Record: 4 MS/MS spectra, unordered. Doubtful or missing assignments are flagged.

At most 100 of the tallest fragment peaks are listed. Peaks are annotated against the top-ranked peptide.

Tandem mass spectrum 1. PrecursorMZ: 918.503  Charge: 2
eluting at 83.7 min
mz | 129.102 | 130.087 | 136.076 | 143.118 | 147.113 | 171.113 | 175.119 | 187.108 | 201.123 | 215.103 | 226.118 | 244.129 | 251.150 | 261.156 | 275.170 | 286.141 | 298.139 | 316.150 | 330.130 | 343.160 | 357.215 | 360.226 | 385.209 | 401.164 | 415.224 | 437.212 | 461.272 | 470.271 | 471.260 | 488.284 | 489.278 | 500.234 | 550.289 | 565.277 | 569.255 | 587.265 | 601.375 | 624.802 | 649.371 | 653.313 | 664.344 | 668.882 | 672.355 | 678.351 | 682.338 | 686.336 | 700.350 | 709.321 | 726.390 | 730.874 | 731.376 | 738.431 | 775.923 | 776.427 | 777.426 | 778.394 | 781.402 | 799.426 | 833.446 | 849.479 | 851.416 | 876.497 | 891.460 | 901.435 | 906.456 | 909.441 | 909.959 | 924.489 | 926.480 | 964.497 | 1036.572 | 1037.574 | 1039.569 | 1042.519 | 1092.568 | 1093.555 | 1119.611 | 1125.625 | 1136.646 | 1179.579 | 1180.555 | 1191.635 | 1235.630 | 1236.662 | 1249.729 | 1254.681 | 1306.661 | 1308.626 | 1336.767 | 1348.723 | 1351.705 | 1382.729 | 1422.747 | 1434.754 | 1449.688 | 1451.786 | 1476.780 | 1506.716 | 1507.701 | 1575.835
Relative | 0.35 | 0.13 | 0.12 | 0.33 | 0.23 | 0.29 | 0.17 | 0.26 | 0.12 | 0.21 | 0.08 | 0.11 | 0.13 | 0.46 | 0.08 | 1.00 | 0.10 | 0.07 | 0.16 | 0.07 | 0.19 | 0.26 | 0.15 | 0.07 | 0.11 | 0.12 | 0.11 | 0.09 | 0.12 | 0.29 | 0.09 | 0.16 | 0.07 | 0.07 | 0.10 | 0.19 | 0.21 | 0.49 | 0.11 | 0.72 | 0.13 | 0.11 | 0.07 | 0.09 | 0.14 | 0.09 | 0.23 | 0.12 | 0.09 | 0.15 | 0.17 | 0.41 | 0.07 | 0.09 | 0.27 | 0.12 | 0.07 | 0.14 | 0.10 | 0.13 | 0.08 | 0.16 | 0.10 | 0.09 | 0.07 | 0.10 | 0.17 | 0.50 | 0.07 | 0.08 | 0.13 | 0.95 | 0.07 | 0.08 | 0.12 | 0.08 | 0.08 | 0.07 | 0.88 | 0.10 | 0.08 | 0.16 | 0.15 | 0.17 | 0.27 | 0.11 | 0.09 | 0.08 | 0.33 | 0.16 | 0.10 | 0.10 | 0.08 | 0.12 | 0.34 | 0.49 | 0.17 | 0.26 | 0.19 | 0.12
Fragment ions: 147.113 = y(1); 261.156 = y(2); 360.226 = y(3); 488.284 = y(4); 601.375 = y(5); 738.431 = y(6); 924.489 = y(7); 1037.574 = y(8); 1136.646 = y(9); 1249.729 = y(10); 1336.767 = y(11); 668.882 = y(11)^2; 1451.786 = y(12); 726.390 = y(12)^2; 775.923 = y(13)^2; 833.446 = y(14)^2; 171.113 = b(2); 286.141 = b(3); 385.209 = b(4); 500.234 = b(5); 587.265 = b(6); 700.350 = b(7); 799.426 = b(8); 1235.630 = b(11); 1348.723 = b(12); 1476.780 = b(13); 1575.835 = b(14); 129.102 = y(1)-18; 130.087 = y(1)-17; 244.129 = y(2)-17; 470.271 = y(4)-18; 471.260 = y(4)-17; 1119.611 = y(9)-17; 1434.754 = y(12)-17; 569.255 = b(6)-18; 682.338 = b(7)-18; 781.402 = b(8)-18; 143.118 = a(2); 357.215 = a(4); 672.355 = a(7); 187.108 = DV-28 internal; 201.123 = SL internal; 215.103 = DV internal; 251.150 = HI internal; 298.139 = DSL-18 internal; 316.150 = DSL internal; 330.130 = DVD internal; 437.212 = IE(cam)H internal; 565.277 = E(cam)HIQ internal; 776.427 = y(13)^2+i
Peptide: GLDVDSLVIE(cam)HIQVNK (confidence 70%)
Precursor neutral mass: 1834.991 Da

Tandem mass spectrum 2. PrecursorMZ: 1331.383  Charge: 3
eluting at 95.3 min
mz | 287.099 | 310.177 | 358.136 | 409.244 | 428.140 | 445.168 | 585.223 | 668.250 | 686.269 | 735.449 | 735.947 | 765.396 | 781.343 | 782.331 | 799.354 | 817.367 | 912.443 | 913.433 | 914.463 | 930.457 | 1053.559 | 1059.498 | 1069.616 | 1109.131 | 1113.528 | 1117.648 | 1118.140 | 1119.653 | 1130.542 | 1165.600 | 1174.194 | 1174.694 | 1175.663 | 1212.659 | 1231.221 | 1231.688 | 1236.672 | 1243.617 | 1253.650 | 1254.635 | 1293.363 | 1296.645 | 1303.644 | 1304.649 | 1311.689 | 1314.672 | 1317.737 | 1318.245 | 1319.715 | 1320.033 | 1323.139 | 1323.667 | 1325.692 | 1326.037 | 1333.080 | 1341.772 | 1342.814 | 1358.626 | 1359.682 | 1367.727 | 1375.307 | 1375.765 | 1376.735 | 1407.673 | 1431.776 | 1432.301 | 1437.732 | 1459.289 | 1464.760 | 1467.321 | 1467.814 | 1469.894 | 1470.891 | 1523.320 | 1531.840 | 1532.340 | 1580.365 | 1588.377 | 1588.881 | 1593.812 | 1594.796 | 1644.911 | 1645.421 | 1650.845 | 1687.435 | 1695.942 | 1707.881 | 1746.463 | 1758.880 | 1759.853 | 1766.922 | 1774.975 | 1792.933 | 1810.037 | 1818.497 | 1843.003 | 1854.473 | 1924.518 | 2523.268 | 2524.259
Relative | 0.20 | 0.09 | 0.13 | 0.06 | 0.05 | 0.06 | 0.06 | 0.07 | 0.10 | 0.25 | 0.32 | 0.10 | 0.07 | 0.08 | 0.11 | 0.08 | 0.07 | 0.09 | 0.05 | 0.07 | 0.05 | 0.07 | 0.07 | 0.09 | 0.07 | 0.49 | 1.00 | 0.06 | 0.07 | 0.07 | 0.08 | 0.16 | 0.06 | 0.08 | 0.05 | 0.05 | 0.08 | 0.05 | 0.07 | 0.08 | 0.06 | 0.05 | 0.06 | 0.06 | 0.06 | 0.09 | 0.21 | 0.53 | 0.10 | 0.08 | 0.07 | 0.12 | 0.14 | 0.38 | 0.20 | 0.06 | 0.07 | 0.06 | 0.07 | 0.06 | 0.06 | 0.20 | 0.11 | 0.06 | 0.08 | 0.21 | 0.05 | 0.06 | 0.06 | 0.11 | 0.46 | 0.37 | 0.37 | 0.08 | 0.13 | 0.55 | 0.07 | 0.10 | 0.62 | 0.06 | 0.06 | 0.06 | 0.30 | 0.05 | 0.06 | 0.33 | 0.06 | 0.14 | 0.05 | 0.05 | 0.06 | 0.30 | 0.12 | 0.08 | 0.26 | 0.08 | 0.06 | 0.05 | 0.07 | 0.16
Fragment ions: 310.177 = y(2); 409.244 = y(3); 1341.772 = y(11); 1469.894 = y(12); 735.449 = y(12)^2; 1117.648 = y(19)^2; 1174.194 = y(20)^2; 1317.737 = y(22)^2; 1431.776 = y(24)^2; 1467.321 = y(25)^2; 1531.840 = y(26)^2; 1588.377 = y(27)^2; 1644.911 = y(28)^2; 287.099 = b(3); 358.136 = b(4); 445.168 = b(5); 817.367 = b(9); 930.457 = b(10); 1059.498 = b(11); 1130.542 = b(12); 1243.617 = b(13); 1358.626 = b(14); 1758.880 = b(17); 2523.268 = b(24); 1109.131 = y(19)-17^2; 1523.320 = y(26)-17^2; 428.140 = b(5)-17; 585.223 = b(7)-18; 686.269 = b(8)-18; 799.354 = b(9)-18; 912.443 = b(10)-18; 913.433 = b(10)-17; 1325.692 = precursor-17^3; 735.947 = y(12)^2+i; 1118.140 = y(19)^2+i; 1174.694 = y(20)^2+i; 1318.245 = y(22)^2+i; 1326.037 = precursor-17^3+i; 1470.891 = y(12)+i; 2524.259 = b(24)+i
Peptide: DGNASGTTLLEALDC(pam)ILPPTRPTDKPLRLPLQDVYK (confidence 40%)
Precursor neutral mass: 3991.127 Da

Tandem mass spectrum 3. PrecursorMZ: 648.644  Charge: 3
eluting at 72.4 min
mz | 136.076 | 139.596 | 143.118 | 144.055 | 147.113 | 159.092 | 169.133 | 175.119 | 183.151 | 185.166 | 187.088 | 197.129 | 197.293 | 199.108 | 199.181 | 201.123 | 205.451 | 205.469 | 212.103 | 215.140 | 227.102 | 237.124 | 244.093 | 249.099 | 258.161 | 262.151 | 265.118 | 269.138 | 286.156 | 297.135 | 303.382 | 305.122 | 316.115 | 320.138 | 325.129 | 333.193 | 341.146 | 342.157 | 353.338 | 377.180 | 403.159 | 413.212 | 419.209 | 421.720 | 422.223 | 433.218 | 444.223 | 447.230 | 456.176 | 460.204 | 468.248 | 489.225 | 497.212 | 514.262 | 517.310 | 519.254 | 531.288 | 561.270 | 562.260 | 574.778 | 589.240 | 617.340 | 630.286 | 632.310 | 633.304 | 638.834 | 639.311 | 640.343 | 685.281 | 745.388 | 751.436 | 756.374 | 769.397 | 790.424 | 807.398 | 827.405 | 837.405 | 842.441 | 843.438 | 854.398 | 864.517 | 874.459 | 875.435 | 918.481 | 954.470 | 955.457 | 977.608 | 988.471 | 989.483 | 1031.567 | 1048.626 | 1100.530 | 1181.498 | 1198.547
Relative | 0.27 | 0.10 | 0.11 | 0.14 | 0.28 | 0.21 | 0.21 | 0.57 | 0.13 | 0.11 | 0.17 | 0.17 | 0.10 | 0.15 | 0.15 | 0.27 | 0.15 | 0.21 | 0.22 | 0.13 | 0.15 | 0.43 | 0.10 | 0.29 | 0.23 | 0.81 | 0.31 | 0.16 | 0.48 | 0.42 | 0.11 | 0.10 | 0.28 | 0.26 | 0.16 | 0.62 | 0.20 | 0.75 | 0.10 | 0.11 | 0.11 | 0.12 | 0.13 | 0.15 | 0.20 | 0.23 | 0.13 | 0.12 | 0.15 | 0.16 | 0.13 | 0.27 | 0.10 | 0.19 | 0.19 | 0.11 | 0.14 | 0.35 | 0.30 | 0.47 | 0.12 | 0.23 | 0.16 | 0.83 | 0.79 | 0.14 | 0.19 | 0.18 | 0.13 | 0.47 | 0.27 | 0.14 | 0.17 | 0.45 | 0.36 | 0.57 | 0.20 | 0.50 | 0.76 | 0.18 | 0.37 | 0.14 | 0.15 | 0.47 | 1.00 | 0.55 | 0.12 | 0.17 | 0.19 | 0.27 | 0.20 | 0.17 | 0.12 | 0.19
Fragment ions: 175.119 = y(1); 262.151 = y(2); 377.180 = y(3); 562.260 = y(5); 633.304 = y(6); 875.435 = y(8); 989.483 = y(9); 286.156 = b(2); 514.262 = b(4); 854.398 = b(7); 955.457 = b(8); 1198.547 = b(10); 1181.498 = b(10)-17; 258.161 = a(2); 341.146 = PNE internal; 456.176 = DPNE internal; 685.281 = PNETNE internal; 159.092 = Imm-W
Peptide: VWLDPNETNEIANAN(deam)SR (confidence 75%); VWLDPNETNEIAN(deam)ANSR (confidence 10%)
Localization is not certain.
Precursor neutral mass: 1942.910 Da

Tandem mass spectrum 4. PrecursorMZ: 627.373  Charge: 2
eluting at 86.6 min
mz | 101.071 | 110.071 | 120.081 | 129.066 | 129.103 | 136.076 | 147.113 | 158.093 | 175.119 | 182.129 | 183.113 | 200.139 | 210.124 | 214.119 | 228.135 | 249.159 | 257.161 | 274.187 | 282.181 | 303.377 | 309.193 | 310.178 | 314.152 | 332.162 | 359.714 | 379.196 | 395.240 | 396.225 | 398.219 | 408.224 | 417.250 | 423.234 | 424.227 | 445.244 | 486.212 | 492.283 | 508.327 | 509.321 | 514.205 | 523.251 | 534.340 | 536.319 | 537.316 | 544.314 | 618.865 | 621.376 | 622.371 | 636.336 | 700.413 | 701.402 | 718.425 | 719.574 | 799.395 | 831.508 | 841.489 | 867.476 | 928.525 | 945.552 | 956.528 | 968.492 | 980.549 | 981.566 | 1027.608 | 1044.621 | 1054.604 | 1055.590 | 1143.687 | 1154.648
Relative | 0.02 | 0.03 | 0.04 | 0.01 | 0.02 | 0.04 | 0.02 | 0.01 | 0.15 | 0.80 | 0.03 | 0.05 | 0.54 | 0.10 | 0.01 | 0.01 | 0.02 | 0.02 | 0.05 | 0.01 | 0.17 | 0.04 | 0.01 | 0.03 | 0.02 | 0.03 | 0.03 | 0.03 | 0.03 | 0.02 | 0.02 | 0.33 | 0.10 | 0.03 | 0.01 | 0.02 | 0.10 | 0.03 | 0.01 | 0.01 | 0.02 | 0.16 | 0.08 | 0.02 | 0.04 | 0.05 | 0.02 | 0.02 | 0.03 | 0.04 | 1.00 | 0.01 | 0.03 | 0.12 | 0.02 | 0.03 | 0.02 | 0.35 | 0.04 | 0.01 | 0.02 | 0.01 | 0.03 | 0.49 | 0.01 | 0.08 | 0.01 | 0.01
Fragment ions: -
Peptide: no reliable match
Precursor neutral mass: 1252.731 Da

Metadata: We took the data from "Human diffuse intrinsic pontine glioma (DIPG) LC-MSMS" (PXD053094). The origin of the sample is Homo sapiens. Experimental condition: material: anti-Flag immunoprecipitate from whole-cell lysate; extract: Flag affinity pull-down, SDS-PAGE gel bands. Digestion of the proteins employed trypsin. MS/MS on Q Exactive HF, fragmentation by HCD.